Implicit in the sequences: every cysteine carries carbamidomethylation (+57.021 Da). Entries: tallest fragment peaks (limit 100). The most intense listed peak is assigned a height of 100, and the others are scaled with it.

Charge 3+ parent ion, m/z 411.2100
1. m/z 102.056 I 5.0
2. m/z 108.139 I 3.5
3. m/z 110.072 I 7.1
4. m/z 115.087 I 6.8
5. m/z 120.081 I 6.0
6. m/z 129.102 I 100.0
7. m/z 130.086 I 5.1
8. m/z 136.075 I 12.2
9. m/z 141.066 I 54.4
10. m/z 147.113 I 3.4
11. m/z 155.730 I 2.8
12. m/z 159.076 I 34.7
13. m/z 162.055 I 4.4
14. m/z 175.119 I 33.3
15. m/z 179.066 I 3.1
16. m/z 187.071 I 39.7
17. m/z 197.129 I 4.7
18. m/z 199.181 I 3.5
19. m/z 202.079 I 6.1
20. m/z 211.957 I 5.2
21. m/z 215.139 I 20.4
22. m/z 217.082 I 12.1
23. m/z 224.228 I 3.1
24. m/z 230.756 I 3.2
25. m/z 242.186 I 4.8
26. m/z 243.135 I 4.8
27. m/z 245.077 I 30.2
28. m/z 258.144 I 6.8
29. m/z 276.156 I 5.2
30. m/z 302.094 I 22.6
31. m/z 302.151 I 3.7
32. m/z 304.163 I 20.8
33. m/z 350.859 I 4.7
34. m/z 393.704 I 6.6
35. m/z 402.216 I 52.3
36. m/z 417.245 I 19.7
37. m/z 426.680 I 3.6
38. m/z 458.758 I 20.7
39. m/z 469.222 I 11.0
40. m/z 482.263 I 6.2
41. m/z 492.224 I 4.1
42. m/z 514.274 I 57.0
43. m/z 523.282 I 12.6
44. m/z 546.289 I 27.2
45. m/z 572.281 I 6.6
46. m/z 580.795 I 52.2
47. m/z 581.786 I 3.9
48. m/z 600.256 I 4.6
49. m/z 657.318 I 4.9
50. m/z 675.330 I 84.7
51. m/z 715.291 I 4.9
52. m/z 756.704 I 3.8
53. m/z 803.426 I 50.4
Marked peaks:
- 102.06: imm. E
- 159.08: a(2)
- 175.12: y(1)
- 187.07: b(2)
- 215.14: internal EI-CO
- 217.08: internal DE-CO
- 242.19: internal IK
- 243.14: internal EI
- 245.08: internal DE
- 258.14: internal KE
- 304.16: y(2)
- 393.70: y(6)-NH3²⁺
- 402.22: y(6)²⁺
- 417.25: y(3)
- 458.76: y(7)²⁺
- 514.27: y(8)-H2O²⁺
- 523.28: y(8)²⁺
- 546.29: y(4)
- 572.28: y(9)-NH3²⁺
- 580.80: y(9)²⁺
- 657.32: y(5)-H2O
- 675.33: y(5)
- 803.43: y(6)
Leading candidate: ADEIKEELER (99%)
Calculated monoisotopic mass: 1230.6092 Da
Mass error: -0.8 ppm
Explained intensity: 66%
Observed mass: 1230.608 Da
Order taken from the database: none

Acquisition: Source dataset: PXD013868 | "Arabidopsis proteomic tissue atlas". This sample is of Arabidopsis thaliana origin. Experimental condition: strain: Columbia-0; genotype: wild type. Digestion was done with trypsin. Acquired on Q Exactive HF with HCD.